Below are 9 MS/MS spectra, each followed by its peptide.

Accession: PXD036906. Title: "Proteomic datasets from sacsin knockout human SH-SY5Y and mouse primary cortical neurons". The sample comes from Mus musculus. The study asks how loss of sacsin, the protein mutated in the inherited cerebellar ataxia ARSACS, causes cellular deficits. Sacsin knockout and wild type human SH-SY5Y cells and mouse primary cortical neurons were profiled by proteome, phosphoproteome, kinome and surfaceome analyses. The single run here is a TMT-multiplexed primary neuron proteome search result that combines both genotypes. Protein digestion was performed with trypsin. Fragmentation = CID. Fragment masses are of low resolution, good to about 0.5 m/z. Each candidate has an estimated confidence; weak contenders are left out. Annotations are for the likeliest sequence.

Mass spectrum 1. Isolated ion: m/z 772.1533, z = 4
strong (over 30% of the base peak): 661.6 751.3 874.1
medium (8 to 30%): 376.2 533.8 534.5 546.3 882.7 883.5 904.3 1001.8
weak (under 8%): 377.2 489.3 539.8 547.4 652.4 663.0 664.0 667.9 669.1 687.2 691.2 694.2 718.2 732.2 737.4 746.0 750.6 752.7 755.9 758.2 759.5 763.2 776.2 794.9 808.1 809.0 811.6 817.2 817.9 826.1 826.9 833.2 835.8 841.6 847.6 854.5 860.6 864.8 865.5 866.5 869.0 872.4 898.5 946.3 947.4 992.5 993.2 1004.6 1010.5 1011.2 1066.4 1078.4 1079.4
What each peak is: y1+ = 376.2; y2+ = 489.3; y3+ = 546.3; y9+ = 1066.4; y9++ = 533.8; y12++ = 661.6; y13++ = 718.2; y20++ = 1004.6; b7+ = 1078.4; b15++ = 882.7; b18++ = 1010.5; b15-H2O++ = 874.1; y1+ 13C = 377.2; y3+ 13C = 547.4; b7+ 13C = 1079.4
Sequences that fit:
1) (+229.16)-WDYPEGTPSGGSSTLPSAPPPASAGLK(+229.16) [90%]
Share of listed intensity explained: 58%; Species: Mus musculus

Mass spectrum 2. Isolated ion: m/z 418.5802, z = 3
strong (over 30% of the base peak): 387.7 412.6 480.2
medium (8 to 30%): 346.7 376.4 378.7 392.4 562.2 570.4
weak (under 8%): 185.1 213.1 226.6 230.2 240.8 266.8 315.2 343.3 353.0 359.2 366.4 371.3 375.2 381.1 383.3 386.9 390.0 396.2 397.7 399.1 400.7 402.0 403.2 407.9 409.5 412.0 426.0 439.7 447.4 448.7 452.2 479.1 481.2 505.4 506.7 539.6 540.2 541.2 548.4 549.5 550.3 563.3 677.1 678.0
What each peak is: y1+ = 376.4; y2+ = 505.4; y3+ = 562.2; y5++ = 387.7; b1+ = 343.3; b2+ = 480.2; b4++ = 346.7; b5++ = 375.2; b6++ = 439.7; y5-H2O++ = 378.7; a2+ = 452.2; parent-H2O+++ = 412.6; b2+ 13C = 481.2; y3+ 13C = 563.3
Sequences that fit:
1) (+229.16)-IHPDGEK(+229.16) [99%]
Share of listed intensity explained: 73%; Species: Mus musculus

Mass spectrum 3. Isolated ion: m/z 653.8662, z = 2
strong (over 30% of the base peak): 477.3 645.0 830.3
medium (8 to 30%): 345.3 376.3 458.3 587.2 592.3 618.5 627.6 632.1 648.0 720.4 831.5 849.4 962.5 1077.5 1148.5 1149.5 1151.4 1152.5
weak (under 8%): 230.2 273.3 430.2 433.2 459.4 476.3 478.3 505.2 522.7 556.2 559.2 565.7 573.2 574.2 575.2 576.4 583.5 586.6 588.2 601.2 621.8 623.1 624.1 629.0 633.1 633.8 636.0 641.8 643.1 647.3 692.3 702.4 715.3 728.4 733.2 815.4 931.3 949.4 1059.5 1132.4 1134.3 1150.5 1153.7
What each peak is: y1+ = 376.3; y2+ = 477.3; y3+ = 592.3; y4+ = 720.4; y5+ = 849.4; y6+ = 962.5; b1+ = 345.3; b2+ = 458.3; b3+ = 587.2; b4+ = 715.3; b5+ = 830.3; b6+ = 931.3; y4-H2O+ = 702.4; a2+ = 430.2; a3+ = 559.2; parent-H2O++ = 645.0; y2+ 13C = 478.3; b3+ 13C = 588.2; b5+ 13C = 831.5
Sequences that fit:
1) (+229.16)-DLEQDTK(+229.16) [99%]
Share of listed intensity explained: 65%; Species: Mus musculus

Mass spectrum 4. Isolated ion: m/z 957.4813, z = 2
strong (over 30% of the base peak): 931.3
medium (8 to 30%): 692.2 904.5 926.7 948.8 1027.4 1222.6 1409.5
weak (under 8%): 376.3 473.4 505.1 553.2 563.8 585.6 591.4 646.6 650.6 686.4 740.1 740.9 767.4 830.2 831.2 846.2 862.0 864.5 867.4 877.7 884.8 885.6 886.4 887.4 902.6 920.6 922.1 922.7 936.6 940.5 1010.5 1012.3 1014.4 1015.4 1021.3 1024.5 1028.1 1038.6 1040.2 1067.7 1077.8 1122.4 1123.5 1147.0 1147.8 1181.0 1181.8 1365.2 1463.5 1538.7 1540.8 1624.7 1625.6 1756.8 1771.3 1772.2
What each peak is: y1+ = 376.3; y2+ = 505.1; y4+ = 767.4; y6+ = 1010.5; y8+ = 1222.6; b4+ = 692.2; b6+ = 904.5; b10+ = 1409.5; b11+ = 1538.7; b6-H2O+ = 886.4; b6-H2O+ 13C = 887.4
Sequences that fit:
1) (+229.16)-SMEDLVNEFDEK(+229.16) [90%]
Share of listed intensity explained: 17%; Species: Mus musculus

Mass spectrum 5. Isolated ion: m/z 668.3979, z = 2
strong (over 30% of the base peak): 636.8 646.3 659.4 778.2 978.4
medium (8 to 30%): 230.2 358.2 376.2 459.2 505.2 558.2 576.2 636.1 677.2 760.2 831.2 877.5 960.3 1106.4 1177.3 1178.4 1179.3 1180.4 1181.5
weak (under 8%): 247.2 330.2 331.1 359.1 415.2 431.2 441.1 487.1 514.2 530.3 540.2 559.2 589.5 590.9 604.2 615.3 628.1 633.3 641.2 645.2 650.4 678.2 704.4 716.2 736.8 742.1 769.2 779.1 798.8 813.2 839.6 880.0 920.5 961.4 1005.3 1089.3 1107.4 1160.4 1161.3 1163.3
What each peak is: y1+ = 376.2; y2+ = 505.2; y3+ = 576.2; y4+ = 677.2; y5+ = 778.2; y6+ = 877.5; y7+ = 978.4; b1+ = 358.2; b2+ = 459.2; b3+ = 558.2; b5+ = 760.2; b6+ = 831.2; b7+ = 960.3; y2-H2O+ = 487.1; b2-H2O+ = 441.1; b3-H2O+ = 540.2; b4-H2O+ = 641.2; b6-H2O+ = 813.2; a2+ = 431.2; a3+ = 530.3; parent-H2O++ = 659.4; y4+ 13C = 678.2; y5+ 13C = 779.1
Sequences that fit:
1) (+229.16)-QTVTTAEK(+229.16) [99%]
Share of listed intensity explained: 56%; Species: Mus musculus

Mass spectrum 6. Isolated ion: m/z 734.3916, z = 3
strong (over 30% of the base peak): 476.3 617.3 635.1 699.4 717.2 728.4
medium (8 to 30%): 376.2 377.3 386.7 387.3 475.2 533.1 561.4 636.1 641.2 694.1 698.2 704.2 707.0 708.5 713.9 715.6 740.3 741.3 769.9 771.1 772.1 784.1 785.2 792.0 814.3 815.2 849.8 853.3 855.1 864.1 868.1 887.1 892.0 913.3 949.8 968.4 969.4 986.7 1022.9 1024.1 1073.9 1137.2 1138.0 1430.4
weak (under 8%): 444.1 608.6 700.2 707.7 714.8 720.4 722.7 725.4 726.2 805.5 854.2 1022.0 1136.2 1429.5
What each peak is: y1+ = 376.2; y2+ = 475.2; y3+ = 635.1; y4++ = 386.7; y5+ = 887.1; y7++ = 617.3; b4+ = 641.2; b5+ = 740.3; b6+ = 853.3; b7+ = 968.4; b10+ = 1429.5; b11++ = 784.1; b13++ = 913.3; parent-H2O+++ = 728.4; y3+ 13C = 636.1; b5+ 13C = 741.3; b6+ 13C = 854.2; b7+ 13C = 969.4
Sequences that fit:
1) (+229.16)-GQLLVLDC(+57.02)WDHC(+57.02)VK(+229.16) [99%]
Share of listed intensity explained: 38%; Species: Mus musculus

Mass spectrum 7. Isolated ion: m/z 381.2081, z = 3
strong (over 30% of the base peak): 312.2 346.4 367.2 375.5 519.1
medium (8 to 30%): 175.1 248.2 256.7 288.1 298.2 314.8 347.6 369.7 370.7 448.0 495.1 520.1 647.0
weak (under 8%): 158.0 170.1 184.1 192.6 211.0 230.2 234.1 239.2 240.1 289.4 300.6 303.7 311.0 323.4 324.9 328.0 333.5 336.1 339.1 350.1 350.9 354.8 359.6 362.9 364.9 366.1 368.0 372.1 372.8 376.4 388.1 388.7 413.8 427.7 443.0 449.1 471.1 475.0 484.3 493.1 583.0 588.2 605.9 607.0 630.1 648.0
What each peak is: y1+ = 175.1; y2+ = 288.1; y3+ = 448.0; y4+ = 519.1; y5+ = 647.0; y6++ = 388.1; b1+ = 367.2; b2+ = 495.1; b2++ = 248.2; b3++ = 312.2; b5++ = 427.7; parent-H2O+++ = 375.5; b1+ 13C = 368.0; y3+ 13C = 449.1; y4+ 13C = 520.1; y5+ 13C = 648.0
Sequences that fit:
1) (+229.16)-HQQAC(+57.02)LR [99%]
Share of listed intensity explained: 54%; Species: Mus musculus

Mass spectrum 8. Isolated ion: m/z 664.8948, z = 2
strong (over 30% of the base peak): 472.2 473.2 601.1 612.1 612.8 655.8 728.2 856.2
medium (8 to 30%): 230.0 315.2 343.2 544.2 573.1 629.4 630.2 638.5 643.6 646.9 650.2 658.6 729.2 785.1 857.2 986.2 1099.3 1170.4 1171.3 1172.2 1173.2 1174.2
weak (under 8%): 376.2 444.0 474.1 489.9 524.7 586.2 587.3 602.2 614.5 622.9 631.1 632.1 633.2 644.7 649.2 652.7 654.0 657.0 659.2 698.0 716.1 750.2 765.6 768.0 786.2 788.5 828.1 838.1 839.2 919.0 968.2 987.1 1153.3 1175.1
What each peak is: y1+ = 376.2; y2+ = 473.2; y3+ = 544.2; y5+ = 728.2; y7+ = 986.2; b1+ = 343.2; b2+ = 472.2; b3+ = 601.1; b4+ = 698.0; b5+ = 785.1; b6+ = 856.2; y7-H2O+ = 968.2; b6-H2O+ = 838.1; a1+ = 315.2; a2+ = 444.0; a3+ = 573.1; parent-H2O++ = 655.8; y2+ 13C = 474.1; b3+ 13C = 602.2; y5+ 13C = 729.2; y7+ 13C = 987.1
Sequences that fit:
1) (+229.16)-IEEPSAPK(+229.16) [99%]
Share of listed intensity explained: 54%; Species: Mus musculus

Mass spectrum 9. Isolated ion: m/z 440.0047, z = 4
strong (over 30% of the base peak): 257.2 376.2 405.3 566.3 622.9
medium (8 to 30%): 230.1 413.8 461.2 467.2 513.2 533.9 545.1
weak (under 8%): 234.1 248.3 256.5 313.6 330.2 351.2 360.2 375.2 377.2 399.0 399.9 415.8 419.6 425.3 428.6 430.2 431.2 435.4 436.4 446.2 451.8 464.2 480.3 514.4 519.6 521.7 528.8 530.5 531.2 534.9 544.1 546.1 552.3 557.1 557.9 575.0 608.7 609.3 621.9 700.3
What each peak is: y1+ = 376.2; y2+ = 513.2; y2++ = 257.2; y5++ = 399.9; y6++ = 464.2; y7++ = 528.8; y8+++ = 405.3; b3+ = 545.1; b6++ = 480.3; b8++ = 566.3; b9++ = 622.9; b10+++ = 461.2; y3-NH3+ = 609.3; y1+ 13C = 377.2; y2+ 13C = 514.4; b3+ 13C = 546.1
Sequences that fit:
1) (+229.16)-SLDREETAIHK(+229.16) [99%]
Share of listed intensity explained: 74%; Species: Mus musculus